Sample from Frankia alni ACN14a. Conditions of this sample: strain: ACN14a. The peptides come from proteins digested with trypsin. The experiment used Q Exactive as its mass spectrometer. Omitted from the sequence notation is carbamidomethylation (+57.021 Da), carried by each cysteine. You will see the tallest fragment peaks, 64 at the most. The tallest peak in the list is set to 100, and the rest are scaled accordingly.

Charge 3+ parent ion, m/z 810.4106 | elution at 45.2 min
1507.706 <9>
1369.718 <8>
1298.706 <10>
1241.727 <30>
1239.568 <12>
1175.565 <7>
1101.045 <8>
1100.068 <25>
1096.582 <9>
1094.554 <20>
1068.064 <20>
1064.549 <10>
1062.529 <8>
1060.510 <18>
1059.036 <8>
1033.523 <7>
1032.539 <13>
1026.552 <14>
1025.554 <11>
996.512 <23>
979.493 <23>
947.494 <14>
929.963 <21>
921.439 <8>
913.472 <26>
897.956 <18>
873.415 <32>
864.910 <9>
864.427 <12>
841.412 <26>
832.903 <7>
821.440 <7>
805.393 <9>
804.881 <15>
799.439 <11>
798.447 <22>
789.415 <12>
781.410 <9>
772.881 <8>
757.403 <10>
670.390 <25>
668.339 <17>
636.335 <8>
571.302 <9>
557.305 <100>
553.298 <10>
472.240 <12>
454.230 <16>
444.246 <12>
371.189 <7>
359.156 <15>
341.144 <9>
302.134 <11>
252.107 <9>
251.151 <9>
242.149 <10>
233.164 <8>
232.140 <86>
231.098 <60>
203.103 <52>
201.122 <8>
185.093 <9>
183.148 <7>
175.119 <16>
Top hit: TEAGLVLHTGDFKM[Oxidation]DQLPLDGR
Match confidence: secure, 99%
Close rivals: none close
Mods: oxidation on M14; Mass error: +1.8 ppm; Cleavages seen: 16 of 21; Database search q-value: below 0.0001; Protein: Ribonuclease J (rnj, Q0RDU7); Location: 163-184; Organism: Frankia alni; Order not shown by the fragments: T1-E2, G10-D11, F12-K13, P18-D20
Ions assigned: 175.119 is y1, 232.140 is y2, 557.305 is y5, 670.390 is y6, 798.447 is y7, 913.472 is y8, 1060.510 is y9, 668.339 is y11++, 1507.706 is y13, 804.881 is y14++, 873.415 is y15++, 929.963 is y16++, 979.493 is y17++, 1064.549 is y19++, 1100.068 is y20++, 231.098 is b2, 302.134 is b3, 359.156 is b4, 472.240 is b5, 571.302 is b6, 1094.554 is b11, 1369.718 is b13, 781.410 is y7-NH3, 996.512 is y9-CH4SO, 864.910 is y15-NH3++, 897.956 is y16-CH4SO++, 921.439 is y16-NH3++, 947.494 is y17-CH4SO++, 1068.064 is y20-CH4SO++, 341.144 is b4-H2O, 454.230 is b5-H2O, 553.298 is b6-H2O, 1033.523 is b19-NH3++, 203.103 is a2, 444.246 is a5, 242.149 is int. QL, 251.151 is int. LH